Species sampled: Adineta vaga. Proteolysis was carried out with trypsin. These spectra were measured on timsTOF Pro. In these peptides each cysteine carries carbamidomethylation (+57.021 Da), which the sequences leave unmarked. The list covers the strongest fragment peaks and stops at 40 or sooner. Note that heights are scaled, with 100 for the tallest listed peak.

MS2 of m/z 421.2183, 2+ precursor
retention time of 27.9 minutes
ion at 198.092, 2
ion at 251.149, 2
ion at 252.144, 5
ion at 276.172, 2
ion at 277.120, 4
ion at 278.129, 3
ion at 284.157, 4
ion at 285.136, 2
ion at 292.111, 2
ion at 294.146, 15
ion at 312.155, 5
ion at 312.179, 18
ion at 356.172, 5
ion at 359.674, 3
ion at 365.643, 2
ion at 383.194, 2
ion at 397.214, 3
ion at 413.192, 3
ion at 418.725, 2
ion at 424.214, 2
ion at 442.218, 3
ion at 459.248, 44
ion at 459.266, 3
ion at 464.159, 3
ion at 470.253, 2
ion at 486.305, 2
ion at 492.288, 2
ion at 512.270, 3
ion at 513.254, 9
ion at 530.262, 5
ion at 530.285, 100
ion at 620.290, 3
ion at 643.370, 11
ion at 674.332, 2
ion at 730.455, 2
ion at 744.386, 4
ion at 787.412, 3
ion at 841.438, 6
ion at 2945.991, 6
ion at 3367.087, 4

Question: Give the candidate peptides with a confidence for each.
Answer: [-17.0265]-QSLAFHR - high

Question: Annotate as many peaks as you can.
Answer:
ion	m/z
y2+	312.179
y3+	459.248
y4+	530.285
y5+	643.370
b3+	312.155
b4+	383.194
b5+	530.262
y3-NH3+	442.218
y4-H2O+	512.270
y4-NH3+	513.254
b3-H2O+	294.146
p+	841.438
FH internal	285.136
AFH internal	356.172

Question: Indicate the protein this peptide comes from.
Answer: 6-phosphofructo-2-kinase domain-containing protein (IZO911_LOCUS10680, A0A813XT74, Adineta steineri), residues 48 to 54 (shared; other genes: 2).

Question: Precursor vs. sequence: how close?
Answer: The calculated m/z comes out at 421.2194, for an error of -2.6 ppm.